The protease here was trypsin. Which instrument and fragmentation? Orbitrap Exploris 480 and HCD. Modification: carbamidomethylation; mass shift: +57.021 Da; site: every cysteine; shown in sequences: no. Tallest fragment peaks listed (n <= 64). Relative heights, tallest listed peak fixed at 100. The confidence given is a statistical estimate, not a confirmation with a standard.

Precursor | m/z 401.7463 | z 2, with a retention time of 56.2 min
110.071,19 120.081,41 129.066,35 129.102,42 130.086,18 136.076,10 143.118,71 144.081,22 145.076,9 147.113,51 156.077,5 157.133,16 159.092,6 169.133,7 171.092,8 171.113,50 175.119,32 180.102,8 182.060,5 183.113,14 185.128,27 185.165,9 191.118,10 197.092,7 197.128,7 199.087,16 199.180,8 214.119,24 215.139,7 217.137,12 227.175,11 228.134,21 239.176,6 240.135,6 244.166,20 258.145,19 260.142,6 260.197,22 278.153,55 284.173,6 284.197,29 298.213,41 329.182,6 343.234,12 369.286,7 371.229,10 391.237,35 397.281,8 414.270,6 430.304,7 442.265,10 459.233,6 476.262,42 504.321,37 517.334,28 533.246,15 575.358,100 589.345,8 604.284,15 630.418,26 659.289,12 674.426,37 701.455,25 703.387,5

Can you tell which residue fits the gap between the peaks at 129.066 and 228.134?
The observed gap, 99.068, agrees with the residue mass of valine (V), 99.068.

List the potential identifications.
GAVALLMK (prob. 99%)

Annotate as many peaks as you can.
y1: 147.113
y2: 278.153
y3: 391.237
y4: 504.321
y5: 575.358
y6: 674.426
b2: 129.066
b3: 228.134
y1-H2O: 129.102
y1-NH3: 130.086
y2-H2O: 260.142
int. VAL: 284.197
int. ALL: 298.213
int. VALL: 397.281

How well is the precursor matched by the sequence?
Compared with the calculated m/z (401.7464), the error amounts to -0.2 ppm.

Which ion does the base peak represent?
m/z 575.358 represents y5, namely the last 5 residues (ALLMK), charge 1+.